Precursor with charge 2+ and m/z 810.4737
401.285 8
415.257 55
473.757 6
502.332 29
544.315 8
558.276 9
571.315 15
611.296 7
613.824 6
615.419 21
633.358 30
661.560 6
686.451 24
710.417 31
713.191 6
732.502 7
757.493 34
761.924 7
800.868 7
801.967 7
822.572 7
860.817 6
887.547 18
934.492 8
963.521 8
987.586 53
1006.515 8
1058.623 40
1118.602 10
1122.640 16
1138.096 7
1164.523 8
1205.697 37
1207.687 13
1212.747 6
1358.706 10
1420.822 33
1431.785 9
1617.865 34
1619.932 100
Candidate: SLK(hib)FATEAAITILR - 0.90
Modified residues: hydroxyisobutyrylation on K3
Monoisotopic mass: 1618.9294 Da
Bond coverage: 9 of 13
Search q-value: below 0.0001
Source protein: T-complex protein 1 subunit alpha (Tcp1, P11983)
Protein positions: 513-526
Order not fixed by the main ion series: S1-L2, T6-E7, I12-R14
Annotation: y3 401.285 | b3 415.257 | y4 502.332 | b4-H2O 544.315 | y5 615.419 | b5 633.358 | y6 686.451 | y12++ 710.417 | y7 757.493 | prec-NH3++ 801.967 | b8 934.492 | y9 987.586 | y10 1058.623 | b10 1118.602 | y11 1205.697 | prec 1619.932

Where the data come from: Sample: Mus musculus. The sample: material: kidney. Proteins were subjected to digestion with trypsin. Acquired on timsTOF Pro. Charge deconvolution was applied to those fragments whose charge was readable.